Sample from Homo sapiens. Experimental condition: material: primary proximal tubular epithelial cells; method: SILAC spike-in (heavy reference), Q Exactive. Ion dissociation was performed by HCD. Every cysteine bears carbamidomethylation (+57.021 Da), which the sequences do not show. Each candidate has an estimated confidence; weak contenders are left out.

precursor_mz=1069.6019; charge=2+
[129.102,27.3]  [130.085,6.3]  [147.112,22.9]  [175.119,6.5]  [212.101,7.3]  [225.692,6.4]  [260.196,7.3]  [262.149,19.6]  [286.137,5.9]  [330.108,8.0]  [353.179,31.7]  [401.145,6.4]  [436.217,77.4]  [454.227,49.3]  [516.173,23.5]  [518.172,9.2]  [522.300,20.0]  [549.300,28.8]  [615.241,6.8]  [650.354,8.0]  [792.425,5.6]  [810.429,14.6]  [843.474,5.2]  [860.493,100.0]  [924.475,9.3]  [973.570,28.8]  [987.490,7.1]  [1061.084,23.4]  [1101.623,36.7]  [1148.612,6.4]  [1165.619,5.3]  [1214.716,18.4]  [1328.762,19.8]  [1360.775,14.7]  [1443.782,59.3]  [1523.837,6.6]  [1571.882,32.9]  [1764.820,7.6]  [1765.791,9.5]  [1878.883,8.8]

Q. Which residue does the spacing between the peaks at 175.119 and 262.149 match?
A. gap=87.030; residue=serine (S); residue mass=87.032

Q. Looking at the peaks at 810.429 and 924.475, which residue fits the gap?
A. The difference is 114.046, which corresponds to asparagine (N), residue mass 114.043.

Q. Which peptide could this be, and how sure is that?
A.
1) [Gln->pyro-Glu]-QLQTLKDNLQLPLQFLSR, probability 0.99

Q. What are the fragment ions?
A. 175.119 = y1, 262.149 = y2, 522.300 = y4, 650.354 = y5, 860.493 = y7, 973.570 = y8, 1101.623 = y9, 1214.716 = y10, 1328.762 = y11, 1443.782 = y12, 1571.882 = y13, 353.179 = b3, 454.227 = b4, 810.429 = b7, 924.475 = b8, 1165.619 = b10, 843.474 = y7-17, 436.217 = b4-18, 549.300 = b5-18, 792.425 = b7-18, 1061.084 = prec-17^2

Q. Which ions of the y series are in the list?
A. y1, y2, y4, y5, y7, y8, y9, y10, y11, y12 and y13.

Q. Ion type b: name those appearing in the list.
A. b3, b4, b7, b8 and b10.

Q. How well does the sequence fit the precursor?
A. We calculate m/z 1069.6020, so the error is -0.1 ppm.

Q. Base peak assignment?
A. m/z 860.493: y7, the last 7 residues (PLQFLSR), charge 1+.